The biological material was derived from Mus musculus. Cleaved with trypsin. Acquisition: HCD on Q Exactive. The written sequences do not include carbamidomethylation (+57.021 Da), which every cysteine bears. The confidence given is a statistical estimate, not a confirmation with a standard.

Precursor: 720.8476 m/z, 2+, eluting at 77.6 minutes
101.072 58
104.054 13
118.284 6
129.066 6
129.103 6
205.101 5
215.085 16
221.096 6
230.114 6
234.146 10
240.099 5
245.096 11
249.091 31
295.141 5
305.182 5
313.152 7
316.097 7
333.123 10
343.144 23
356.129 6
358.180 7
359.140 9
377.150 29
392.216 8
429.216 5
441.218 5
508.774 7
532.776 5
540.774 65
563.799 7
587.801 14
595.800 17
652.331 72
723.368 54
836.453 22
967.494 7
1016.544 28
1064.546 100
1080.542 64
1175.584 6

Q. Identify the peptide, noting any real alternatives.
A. M(ox)TQPMIAPYSASK (99%)

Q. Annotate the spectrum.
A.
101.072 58 immonium Q
104.054 13 immonium M
118.284 6 ?
129.066 6 ?
129.103 6 y1-H2O
205.101 5 ?
215.085 16 ?
221.096 6 a2
230.114 6 int. TQ
234.146 10 y2
240.099 5 ?
245.096 11 ?
249.091 31 b2
295.141 5 ?
305.182 5 y3
313.152 7 b3-CH4SO
316.097 7 ?
333.123 10 ?
343.144 23 ?
356.129 6 ?
358.180 7 ?
359.140 9 b3-H2O
377.150 29 b3
392.216 8 y4
429.216 5 ?
441.218 5 ?
508.774 7 ?
532.776 5 y10++
540.774 65 ?
563.799 7 ?
587.801 14 y11-H2O++
595.800 17 ?
652.331 72 y6
723.368 54 y7
836.453 22 y8
967.494 7 y9
1016.544 28 ?
1064.546 100 y10
1080.542 64 ?
1175.584 6 y11-NH3

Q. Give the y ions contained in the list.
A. y2, y3, y4, y6, y7, y8, y9 and y10.

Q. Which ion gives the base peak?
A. m/z 1064.546, ion y10, the last 10 residues (PMIAPYSASK), charge 1+.

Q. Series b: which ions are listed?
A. b2 and b3.

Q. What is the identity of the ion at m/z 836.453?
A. The signal at m/z 836.453 is annotated y8: the last 8 residues (IAPYSASK), charge 1+.